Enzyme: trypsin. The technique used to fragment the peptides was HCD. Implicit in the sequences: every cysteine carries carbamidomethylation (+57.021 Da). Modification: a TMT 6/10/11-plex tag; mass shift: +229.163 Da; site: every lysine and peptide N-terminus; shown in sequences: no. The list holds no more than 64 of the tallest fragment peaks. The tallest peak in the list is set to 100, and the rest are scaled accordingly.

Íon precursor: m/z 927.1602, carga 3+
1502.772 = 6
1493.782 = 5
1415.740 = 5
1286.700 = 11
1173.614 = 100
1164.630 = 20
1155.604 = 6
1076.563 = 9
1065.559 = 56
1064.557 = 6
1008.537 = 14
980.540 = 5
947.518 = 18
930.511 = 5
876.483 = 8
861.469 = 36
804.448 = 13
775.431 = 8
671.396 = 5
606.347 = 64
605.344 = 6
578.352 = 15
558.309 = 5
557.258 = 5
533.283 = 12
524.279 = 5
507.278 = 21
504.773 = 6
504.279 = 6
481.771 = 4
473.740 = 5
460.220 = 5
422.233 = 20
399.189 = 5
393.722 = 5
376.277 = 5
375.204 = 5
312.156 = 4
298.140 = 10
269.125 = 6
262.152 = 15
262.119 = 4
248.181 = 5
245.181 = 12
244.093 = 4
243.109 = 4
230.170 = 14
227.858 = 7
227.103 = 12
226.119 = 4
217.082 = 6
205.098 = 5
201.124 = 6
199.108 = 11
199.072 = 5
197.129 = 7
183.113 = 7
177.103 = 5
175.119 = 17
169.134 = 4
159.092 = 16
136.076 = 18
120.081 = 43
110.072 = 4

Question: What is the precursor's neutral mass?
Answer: From (m/z − 1.00728) × 3 we get 2778.459 Da.

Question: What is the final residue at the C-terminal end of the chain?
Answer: Arginine, R.

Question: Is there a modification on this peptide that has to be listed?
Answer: No, nothing to report.

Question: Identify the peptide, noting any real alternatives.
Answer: {"YNVPTGFGVLSEIPEATSAILESR": "99%"}

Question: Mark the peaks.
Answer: 120.081: immonium F, 136.076: immonium Y, 169.134: internal-VP-CO, 175.119: y1, 177.103: internal-GF-CO, 183.113: internal-LS-H2O, 197.129: internal-VP, 199.072: internal-SE-H2O, 199.108: internal-PT, 201.124: internal-LS, 205.098: internal-GF, 217.082: internal-SE, 227.103: internal-PE, 230.170: whole tag, 262.119: internal-GFG, 262.152: y2, 298.140: internal-PEA, 399.189: internal-PEAT, 460.220: internal-PTGFG, 504.279: y4, 507.278: b2, 557.258: internal-PEATSA, 578.352: a3, 606.347: b3, 775.431: y7, 804.448: b5, 861.469: b6, 876.483: y8, 947.518: y9, 980.540: a7, 1008.537: b7, 1065.559: b8, 1076.563: y10, 1155.604: y11-H2O, 1164.630: b9, 1173.614: y11, 1286.700: y12, 1415.740: y13, 1493.782: b12, 1502.772: y14

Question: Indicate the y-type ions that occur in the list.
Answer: y1, y2, y4, y7, y8, y9, y10, y11, y12, y13 and y14.

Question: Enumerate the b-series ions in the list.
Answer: b2, b3, b5, b6, b7, b8, b9 and b12.

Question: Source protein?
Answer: PAT complex subunit CCDC47 (Dmel\CG17593, Q9VQR9), residues 295 to 318.

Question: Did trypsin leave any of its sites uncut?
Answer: Zero missed sites.